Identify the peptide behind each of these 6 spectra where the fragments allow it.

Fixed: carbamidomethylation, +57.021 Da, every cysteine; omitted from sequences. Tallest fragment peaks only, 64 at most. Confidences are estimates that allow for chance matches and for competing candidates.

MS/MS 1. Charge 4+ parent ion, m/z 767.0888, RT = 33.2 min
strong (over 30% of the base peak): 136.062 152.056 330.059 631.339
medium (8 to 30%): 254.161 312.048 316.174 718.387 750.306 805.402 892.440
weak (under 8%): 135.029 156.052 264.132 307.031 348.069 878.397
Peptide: RPT[Phospho]PTFHSSRTS[Phospho]LAGDTSNSSSPASTGAK (confidence 5%) / RPT[Phospho]PTFHSS[Phospho]RTSLAGDTSNSSSPASTGAK (confidence 5%) / RPT[Phospho]PTFHS[Phospho]SRTSLAGDTSNSSSPASTGAK (confidence 5%) / RPT[Phospho]PTFHSSRTSLAGDTS[Phospho]NSSSPASTGAK (confidence 5%)
Same sequence; the site is what is uncertain.
Measured neutral mass: 3064.326 Da
Annotation for the leading candidate: 631.34 y7, 316.17 y7^2+, 805.40 y9, 892.44 y10, 254.16 b2

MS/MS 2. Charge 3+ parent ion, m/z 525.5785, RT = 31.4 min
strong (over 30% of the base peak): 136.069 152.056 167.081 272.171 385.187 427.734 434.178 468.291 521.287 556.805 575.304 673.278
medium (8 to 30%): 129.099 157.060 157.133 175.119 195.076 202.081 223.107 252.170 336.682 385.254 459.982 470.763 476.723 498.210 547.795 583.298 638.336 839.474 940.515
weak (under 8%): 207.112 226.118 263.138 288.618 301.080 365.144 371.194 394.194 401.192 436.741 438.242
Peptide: NSYATTENKT[Phospho]LPR (confidence 98%)
Mass error: -0.1 ppm
Share of listed intensity explained: 34%
Measured neutral mass: 1573.714 Da
Annotation: 175.12 y1, 272.17 y2, 385.25 y3, 202.08 b2, 365.14 b3, 468.29 y4-H3PO4, 839.47 y7-H3PO4, 940.52 y8-H3PO4, 470.76 y8-H3PO4^2+, 521.29 y9-H3PO4^2+, 556.81 y10-H3PO4^2+, 638.34 y11-H3PO4^2+

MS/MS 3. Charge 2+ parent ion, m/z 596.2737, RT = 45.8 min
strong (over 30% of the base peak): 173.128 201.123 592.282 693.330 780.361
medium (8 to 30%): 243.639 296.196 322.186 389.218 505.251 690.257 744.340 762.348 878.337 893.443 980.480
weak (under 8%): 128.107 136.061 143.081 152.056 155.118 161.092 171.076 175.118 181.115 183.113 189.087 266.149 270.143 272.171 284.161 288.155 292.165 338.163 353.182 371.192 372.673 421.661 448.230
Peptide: ISISTSGGS[Phospho]FR (confidence 98%)
Mass error: -0.4 ppm
Share of listed intensity explained: 82%
Measured neutral mass: 1190.533 Da
Annotation: 175.12 y1, 322.19 y2, 690.26 y6, 878.34 y8, 201.12 b2, 448.23 y4-H3PO4, 505.25 y5-H3PO4, 592.28 y6-H3PO4, 693.33 y7-H3PO4, 780.36 y8-H3PO4, 893.44 y9-H3PO4, 980.48 y10-H3PO4, 183.11 b2-H2O, 296.20 b3-H2O, 173.13 a2, 161.09 int(ST-CO), 171.08 int(ST-H2O), 189.09 int(ST), 270.14 int(SIS-H2O), 288.16 int(SIS)

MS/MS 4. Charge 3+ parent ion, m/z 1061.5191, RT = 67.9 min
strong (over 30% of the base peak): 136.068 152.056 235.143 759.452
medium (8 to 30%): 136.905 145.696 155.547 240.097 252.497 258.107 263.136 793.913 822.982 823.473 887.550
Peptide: YVEQYVGTEGASSS[Phospho]PTEGFLLKPVFLQR (confidence 30%) / YVEQYVGTEGASS[Phospho]SPTEGFLLKPVFLQR (confidence 10%) / YVEQYVGTEGAS[Phospho]SSPTEGFLLKPVFLQR (confidence 10%) / YVEQY[Phospho]VGTEGASSSPTEGFLLKPVFLQR (confidence 5%)
Same sequence; the site is what is uncertain.
Measured neutral mass: 3181.535 Da
Annotation for the leading candidate: 759.45 y6, 887.55 y7, 822.98 y14^2+, 263.14 b2, 235.14 a2, 240.10 int(EQ-H2O), 258.11 int(EQ)

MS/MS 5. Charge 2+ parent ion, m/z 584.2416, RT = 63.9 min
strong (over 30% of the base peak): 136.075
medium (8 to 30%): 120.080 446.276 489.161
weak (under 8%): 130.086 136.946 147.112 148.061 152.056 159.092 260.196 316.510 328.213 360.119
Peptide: YS[Phospho]DFEWLK (confidence 65%) / Y[Phospho]SDFEWLK (confidence 25%)
Same sequence; the site is what is uncertain.
Measured neutral mass: 1166.469 Da
Annotation for the leading candidate: 147.11 y1, 260.20 y2, 446.28 y3, 130.09 y1-NH3, 120.08 Imm-F, 136.08 Imm-Y, 159.09 Imm-W

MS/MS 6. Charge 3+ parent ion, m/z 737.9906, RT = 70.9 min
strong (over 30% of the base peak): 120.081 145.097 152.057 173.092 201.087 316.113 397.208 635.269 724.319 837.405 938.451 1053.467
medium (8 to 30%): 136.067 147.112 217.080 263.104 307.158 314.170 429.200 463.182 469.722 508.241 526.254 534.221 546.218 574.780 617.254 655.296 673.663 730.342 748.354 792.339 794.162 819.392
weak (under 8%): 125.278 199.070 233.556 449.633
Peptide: TAFDEAIAELDTLS[Phospho]EESYK (confidence 99%)
Mass error: -0.4 ppm
Share of listed intensity explained: 83%
Measured neutral mass: 2210.950 Da
Annotation: 147.11 y1, 397.21 y3, 526.25 y4, 655.30 y5, 173.09 b2, 635.27 b6, 748.35 b7, 819.39 b8, 508.24 y4-H2O, 724.32 y6-H3PO4, 837.41 y7-H3PO4, 938.45 y8-H3PO4, 1053.47 y9-H3PO4, 546.22 b5-H2O, 617.25 b6-H2O, 730.34 b7-H2O, 145.10 a2, 201.09 int(EA), 263.10 int(FD), 314.17 int(EAI), 316.11 int(DEA), 429.20 int(DEAI), 463.18 int(AFDE), 120.08 Imm-F

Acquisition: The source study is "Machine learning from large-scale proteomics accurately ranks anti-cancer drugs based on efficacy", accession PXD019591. Species sampled: Homo sapiens. Proteomic and phosphoproteomic profiling of a panel of AML, esophageal and hepatocellular carcinoma cell lines, each grown in three independent cultures, to train a machine learning model that ranks anti-cancer drugs by efficacy. Runs are basal profiles without drug treatment. Protease: trypsin. Mass spectrometer: Q Exactive Plus.